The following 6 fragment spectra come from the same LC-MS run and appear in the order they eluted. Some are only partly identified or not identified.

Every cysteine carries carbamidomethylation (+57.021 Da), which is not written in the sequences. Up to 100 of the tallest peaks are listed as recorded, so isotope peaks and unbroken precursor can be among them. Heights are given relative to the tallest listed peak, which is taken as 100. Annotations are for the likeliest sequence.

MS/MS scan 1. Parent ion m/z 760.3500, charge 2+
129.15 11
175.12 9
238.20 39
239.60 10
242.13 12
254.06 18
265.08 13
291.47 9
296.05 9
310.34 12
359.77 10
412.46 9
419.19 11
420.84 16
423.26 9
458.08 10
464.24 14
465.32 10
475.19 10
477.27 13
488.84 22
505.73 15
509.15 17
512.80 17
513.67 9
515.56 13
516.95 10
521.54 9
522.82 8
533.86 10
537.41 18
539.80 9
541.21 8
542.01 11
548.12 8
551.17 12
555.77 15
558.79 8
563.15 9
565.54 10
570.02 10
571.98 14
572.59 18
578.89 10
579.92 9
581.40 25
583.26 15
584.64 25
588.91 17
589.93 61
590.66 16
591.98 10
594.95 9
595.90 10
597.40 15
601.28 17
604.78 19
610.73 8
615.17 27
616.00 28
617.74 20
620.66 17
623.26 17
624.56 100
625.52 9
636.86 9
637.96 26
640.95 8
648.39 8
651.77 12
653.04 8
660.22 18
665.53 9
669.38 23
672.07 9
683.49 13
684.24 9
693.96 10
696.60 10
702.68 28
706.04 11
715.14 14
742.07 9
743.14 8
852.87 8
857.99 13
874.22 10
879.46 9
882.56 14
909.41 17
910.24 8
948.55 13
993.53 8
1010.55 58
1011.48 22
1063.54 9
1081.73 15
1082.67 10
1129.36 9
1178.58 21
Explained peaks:
310.34 → y2
909.41 → y8
1010.55 → y9
1081.73 → y10
1178.58 → y11
589.93 → y11^2+
175.12 → b2
624.56 → y12-H3PO4^2+
583.26 → a6
910.24 → y8 13C
1082.67 → y10 13C
Likeliest peptide: SSS[Phospho]PATTSRPGTYK
Match probability: 0.90

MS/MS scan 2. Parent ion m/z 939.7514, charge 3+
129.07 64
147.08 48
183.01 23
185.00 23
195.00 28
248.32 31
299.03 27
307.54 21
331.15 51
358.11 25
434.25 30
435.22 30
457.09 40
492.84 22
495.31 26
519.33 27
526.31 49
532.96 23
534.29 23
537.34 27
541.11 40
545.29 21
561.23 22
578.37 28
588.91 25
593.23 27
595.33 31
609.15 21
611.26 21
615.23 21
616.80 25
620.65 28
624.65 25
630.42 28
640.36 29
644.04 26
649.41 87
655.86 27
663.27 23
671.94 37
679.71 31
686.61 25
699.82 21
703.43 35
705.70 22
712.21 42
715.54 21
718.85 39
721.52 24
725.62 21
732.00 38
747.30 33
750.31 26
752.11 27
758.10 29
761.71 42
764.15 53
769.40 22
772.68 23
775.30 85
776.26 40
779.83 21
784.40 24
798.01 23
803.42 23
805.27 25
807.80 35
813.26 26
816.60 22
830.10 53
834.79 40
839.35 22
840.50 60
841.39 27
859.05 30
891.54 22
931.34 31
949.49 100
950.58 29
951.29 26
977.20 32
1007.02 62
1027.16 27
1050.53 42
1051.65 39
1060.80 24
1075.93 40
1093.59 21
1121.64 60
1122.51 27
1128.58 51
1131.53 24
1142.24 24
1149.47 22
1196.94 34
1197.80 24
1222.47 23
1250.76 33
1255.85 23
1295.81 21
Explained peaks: none made
Likeliest peptide: no peptide assigned

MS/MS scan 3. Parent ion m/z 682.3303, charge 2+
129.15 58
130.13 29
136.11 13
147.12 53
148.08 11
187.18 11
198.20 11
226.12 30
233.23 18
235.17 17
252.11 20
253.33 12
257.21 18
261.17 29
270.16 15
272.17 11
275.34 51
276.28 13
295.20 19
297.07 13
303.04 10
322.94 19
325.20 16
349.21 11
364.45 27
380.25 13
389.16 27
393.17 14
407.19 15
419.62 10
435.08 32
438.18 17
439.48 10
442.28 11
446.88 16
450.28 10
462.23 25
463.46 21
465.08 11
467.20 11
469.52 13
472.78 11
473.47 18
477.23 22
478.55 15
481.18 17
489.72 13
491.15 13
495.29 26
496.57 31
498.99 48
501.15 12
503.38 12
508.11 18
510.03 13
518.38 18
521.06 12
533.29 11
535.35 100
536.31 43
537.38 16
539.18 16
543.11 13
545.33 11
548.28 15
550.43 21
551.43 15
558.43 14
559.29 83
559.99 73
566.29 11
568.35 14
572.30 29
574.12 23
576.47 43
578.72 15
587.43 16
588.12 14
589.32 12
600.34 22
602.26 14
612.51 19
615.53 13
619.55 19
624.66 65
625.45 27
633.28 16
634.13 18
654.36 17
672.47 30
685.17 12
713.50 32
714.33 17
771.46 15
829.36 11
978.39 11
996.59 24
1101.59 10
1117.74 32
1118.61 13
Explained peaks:
147.12 → y1
275.34 → y2
438.18 → y3
535.35 → y4
672.47 → y5
771.46 → y6
450.28 → y7^2+
996.59 → y8
498.99 → y8^2+
465.08 → b4
829.36 → b7
129.15 → y1-H2O
257.21 → y2-H2O
270.16 → b3-H3PO4
495.29 → b5-H3PO4
496.57 → b9-H3PO4^2+
136.11 → Y immonium
536.31 → y4 13C
Likeliest peptide: [Acetyl]-ASS[Phospho]PQVHPYKK
Match probability: 0.95

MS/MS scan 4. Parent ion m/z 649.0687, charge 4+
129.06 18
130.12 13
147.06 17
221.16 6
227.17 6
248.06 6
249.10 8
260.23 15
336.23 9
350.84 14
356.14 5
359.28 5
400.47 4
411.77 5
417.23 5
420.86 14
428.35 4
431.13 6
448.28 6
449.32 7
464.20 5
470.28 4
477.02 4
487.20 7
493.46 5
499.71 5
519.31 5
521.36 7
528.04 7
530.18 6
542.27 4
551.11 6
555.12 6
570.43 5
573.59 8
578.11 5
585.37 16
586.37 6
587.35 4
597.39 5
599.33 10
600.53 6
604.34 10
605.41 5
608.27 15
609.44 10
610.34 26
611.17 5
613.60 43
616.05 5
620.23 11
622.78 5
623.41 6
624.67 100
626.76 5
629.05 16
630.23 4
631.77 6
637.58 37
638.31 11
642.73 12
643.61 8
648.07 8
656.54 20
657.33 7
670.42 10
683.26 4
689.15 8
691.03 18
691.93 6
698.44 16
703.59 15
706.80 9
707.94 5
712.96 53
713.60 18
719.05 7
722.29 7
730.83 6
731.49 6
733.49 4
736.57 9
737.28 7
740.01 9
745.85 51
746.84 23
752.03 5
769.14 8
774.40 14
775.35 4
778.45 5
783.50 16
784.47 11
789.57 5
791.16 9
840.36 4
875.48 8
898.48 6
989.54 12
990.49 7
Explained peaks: none made
Likeliest peptide: no peptide assigned

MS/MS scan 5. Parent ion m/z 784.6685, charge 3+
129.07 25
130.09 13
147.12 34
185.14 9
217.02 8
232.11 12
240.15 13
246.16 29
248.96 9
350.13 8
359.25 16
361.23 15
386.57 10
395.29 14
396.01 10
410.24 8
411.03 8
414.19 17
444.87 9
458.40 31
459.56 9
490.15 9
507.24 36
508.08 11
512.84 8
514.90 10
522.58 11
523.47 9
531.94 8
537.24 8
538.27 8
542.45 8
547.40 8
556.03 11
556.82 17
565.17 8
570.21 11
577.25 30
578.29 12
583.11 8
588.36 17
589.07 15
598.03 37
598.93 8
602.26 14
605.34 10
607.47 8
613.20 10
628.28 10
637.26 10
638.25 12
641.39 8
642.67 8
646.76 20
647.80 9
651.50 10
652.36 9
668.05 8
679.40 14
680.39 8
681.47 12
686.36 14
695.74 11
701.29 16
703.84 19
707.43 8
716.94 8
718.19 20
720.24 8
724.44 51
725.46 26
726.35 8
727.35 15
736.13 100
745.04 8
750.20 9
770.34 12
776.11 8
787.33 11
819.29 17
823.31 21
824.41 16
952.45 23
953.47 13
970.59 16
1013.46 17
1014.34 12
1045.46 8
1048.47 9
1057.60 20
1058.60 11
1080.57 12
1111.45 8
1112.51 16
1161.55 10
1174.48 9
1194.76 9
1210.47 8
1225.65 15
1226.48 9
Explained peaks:
232.11 → y2
361.23 → y3
490.15 → y4
577.25 → y5
724.44 → y6
823.31 → y7
952.45 → y8
1080.57 → y9
605.34 → y10^2+
679.40 → b6
750.20 → b7
819.29 → b8-H3PO4
410.24 → b8-H3PO4^2+
1045.46 → b10-H3PO4
1174.48 → b11-H3PO4
578.29 → y5 13C
680.39 → b6 13C
725.46 → y6 13C
953.47 → y8 13C
Likeliest peptide: VPSHEEAS[Phospho]PEEQEVFSEEGR
Match probability: 0.95

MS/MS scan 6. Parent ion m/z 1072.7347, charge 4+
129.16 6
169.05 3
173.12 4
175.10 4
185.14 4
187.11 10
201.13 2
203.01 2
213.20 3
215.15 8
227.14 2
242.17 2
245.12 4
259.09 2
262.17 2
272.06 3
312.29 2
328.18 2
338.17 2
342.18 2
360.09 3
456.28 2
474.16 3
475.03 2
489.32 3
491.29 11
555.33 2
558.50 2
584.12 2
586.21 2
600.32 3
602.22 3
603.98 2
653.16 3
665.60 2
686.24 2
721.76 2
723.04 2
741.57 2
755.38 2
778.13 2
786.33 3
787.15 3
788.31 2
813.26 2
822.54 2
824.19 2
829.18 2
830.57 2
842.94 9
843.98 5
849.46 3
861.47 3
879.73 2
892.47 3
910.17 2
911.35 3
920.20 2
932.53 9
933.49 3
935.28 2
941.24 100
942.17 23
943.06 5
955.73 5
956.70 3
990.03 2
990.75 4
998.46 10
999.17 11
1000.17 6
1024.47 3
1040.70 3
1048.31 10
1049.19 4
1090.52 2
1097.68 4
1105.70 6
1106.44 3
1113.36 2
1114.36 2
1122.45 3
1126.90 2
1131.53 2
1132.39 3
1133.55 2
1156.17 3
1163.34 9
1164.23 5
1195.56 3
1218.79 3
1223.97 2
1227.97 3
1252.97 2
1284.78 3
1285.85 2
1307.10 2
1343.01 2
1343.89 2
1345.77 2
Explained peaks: none made
Likeliest peptide: no reliable match

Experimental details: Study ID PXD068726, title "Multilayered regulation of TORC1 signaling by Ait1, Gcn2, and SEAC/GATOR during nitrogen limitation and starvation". Sample source (organism): Saccharomyces cerevisiae. The enzyme used for digestion was trypsin. For these measurements the instrument was Orbitrap Fusion Lumos. Expect fragment mass errors of up to 0.5 m/z.